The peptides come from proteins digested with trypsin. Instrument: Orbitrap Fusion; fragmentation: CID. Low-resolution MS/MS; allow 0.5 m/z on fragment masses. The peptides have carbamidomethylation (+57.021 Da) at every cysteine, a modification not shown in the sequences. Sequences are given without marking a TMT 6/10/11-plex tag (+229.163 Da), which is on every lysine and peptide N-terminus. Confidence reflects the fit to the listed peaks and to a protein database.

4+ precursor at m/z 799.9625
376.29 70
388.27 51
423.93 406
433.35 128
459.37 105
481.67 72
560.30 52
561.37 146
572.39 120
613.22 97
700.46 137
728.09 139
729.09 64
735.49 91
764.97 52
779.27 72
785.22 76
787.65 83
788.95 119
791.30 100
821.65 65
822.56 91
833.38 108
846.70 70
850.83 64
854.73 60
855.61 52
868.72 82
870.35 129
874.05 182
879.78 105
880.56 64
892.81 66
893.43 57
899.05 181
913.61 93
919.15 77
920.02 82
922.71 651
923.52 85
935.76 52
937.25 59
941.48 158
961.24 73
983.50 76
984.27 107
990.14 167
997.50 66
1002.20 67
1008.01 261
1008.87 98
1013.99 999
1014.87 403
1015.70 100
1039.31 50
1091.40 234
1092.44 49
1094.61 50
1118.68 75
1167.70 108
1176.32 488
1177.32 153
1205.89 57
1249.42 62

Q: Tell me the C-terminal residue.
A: K = lysine.

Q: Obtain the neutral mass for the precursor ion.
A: The neutral mass is 3195.821 Da, from (m/z − 1.00728) × 4.

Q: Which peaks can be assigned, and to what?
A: 376.29 y1, 846.70 y3, 423.93 y3^2, 854.73 y8^2, 919.15 y9^2, 1091.40 y12^2, 728.09 y12^3, 1205.89 y14^2, 1249.42 y15^2, 833.38 y15^3, 913.61 y17^3, 388.27 b2, 459.37 b3, 572.39 b4, 700.46 b5, 787.65 b6, 997.50 b14^2, 1118.68 b16^2, 1176.32 b17^2, 941.48 b19^3

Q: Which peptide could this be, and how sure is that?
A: SAALQSTQSQEEFKLEDLKK
Probability correct: 0.99
Lower-ranked matches: none found

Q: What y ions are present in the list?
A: y1, y3, y8, y9, y12, y14, y15 and y17.

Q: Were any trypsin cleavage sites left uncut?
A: The chain stayed uncut after K14 and K19, which makes 2.

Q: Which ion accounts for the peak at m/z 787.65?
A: Peak at m/z 787.65, assigned b6: the first 6 residues (SAALQS), charge 1+.